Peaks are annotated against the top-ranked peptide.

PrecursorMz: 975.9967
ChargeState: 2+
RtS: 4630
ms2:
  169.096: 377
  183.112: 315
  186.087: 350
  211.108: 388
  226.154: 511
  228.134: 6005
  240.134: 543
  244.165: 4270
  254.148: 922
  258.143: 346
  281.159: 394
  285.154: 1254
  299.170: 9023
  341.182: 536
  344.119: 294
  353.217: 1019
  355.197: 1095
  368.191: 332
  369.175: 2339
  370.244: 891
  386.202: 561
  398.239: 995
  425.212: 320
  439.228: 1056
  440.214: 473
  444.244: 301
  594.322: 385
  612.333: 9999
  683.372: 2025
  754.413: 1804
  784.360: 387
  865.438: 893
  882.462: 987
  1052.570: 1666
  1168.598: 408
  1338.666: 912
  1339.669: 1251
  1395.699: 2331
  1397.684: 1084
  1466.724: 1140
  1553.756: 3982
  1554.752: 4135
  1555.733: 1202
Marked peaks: 169.096 = internal-AP; 186.087 = internal-NA; 211.108 = b_2-NH3; 226.154 = y_2-H2O; 228.134 = b_2; 240.134 = internal-AAP; 244.165 = y_2; 258.143 = internal-AVS; 281.159 = b_3-H2O; 285.154 = internal-NAV; 299.170 = b_3; 344.119 = internal-GGND; 355.197 = y_3-H2O; 368.191 = internal-QAAP; 369.175 = internal-PAAE; 370.244 = a_4; 398.239 = b_4; 444.244 = y_4; 594.322 = y_6-H2O; 612.333 = y_6; 683.372 = y_7; 754.413 = y_8; 865.438 = y_9-NH3; 882.462 = y_9; 1052.570 = y_11; 1338.666 = y_14; 1339.669 = b_15; 1395.699 = y_15; 1466.724 = y_16; 1553.756 = y_17; 1554.752 = y_17 isotope
Interpretation: LNAVSAGGNDGLQAAPAAEPK 0.99
Mods: none
Molecular formula: C82H135N25O30
Calculated mass: 1949.9807 Da
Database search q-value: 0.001
Species: Pseudomonas aeruginosa
Neutral mass: 1949.979 Da
Residues the ladder does not order: L1-N2, G8-D10, G11-L12, P16-A17, A18-E19, P20-K21

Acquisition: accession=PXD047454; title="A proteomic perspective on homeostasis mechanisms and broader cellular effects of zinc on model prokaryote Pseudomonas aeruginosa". The biological material was derived from Pseudomonas aeruginosa PAO1. Recorded for this sample: material: cells; medium: M9 minimal medium; time: 16 h (mid-log phase). Digestion: trypsin. Instrument used: Q Exactive.